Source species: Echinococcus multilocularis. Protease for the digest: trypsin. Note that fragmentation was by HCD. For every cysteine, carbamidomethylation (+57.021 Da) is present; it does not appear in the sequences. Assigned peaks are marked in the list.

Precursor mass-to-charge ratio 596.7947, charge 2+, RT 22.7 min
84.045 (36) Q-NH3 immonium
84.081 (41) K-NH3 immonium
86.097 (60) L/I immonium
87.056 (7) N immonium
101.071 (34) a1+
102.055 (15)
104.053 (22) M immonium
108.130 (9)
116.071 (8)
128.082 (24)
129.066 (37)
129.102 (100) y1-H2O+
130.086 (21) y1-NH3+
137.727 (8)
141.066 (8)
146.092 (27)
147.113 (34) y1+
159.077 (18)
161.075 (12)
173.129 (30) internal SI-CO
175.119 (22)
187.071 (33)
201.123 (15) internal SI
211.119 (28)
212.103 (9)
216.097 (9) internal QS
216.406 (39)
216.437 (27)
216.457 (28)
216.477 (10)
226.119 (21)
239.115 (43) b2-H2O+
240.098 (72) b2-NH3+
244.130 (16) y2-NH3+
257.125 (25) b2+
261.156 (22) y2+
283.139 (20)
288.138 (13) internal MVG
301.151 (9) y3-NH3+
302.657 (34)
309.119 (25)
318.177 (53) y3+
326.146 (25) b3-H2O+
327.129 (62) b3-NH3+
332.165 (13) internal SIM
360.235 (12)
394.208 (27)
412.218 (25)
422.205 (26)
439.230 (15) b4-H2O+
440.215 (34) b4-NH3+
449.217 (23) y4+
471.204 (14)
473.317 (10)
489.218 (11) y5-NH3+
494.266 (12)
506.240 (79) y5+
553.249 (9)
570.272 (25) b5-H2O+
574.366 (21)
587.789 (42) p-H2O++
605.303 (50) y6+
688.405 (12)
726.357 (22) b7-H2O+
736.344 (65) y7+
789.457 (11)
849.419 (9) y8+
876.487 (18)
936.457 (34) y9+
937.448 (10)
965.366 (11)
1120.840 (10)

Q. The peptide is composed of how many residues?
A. Its length is 11 residues.

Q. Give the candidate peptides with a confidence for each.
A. QQSIMVGMGNK
ID confidence: confident
Alternative assignments: none

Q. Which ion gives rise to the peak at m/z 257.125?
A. The signal at m/z 257.125 corresponds to b2+, namely the first 2 residues (QQ), charge 1+.

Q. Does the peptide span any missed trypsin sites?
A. It has none.

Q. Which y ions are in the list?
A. y1, y2, y3, y4, y5, y6, y7, y8 and y9.

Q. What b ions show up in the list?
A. b2.